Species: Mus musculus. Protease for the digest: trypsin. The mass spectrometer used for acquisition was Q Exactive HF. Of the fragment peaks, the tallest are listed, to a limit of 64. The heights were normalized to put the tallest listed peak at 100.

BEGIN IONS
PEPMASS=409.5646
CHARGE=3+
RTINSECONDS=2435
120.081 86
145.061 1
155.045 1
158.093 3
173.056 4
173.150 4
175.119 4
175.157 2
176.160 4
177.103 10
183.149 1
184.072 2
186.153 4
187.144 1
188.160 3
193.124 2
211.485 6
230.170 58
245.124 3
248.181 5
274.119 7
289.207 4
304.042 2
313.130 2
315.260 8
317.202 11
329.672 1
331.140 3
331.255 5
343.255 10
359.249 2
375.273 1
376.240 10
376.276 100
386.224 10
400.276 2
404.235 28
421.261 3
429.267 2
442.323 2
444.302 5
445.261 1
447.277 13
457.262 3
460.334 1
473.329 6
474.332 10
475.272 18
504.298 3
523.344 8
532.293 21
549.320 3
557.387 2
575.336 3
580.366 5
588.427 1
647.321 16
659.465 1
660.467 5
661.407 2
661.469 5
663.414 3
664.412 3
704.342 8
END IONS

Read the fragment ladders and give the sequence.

Taking the precursor at m/z 409.5646 with its charge of 3+, we get a neutral mass of 1225.672 Da.

y series, C-terminal residue first, counted from water plus a proton (19.018):
y1 376.276: +357.258 = K(+229.16)
y2 523.344: +147.068 = F
y3 580.366: +57.022 = G
Taking the last y ion from MH+ leaves 646.31 = residues left unassigned

With a proton (1.007) as the starting point, the b ladder from the N-terminus reads:
b1 317.202: +316.195 = S with the terminal +229.16
b2 404.235: +87.033 = S
b3 475.272: +71.037 = A
b4 532.293: +57.021 = G
b5 647.321: +115.028 = D
b6 704.342: +57.021 = G
From the final b ion to the full peptide (MH+, water subtracted): 504.33 = a gap (could be F + K(+229.16), in either order)

Spectrum assigned to (tmt)-SSAGDGFK(tmt) (calc. 1225.671 Da).

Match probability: 99%
Peak identities: F immonium 120.08, int. GD-CO 145.06, int. GD 173.06, whole tag 230.17, a1+ 289.21, b1+ 317.20, y1-NH3+ 359.25, a2+ 376.24, y1+ 376.28, b2-H2O+ 386.22, b2+ 404.24, a3+ 447.28, b3-H2O+ 457.26, b3+ 475.27, a4+ 504.30, y2+ 523.34, b4+ 532.29, y3+ 580.37, b5+ 647.32, b6+ 704.34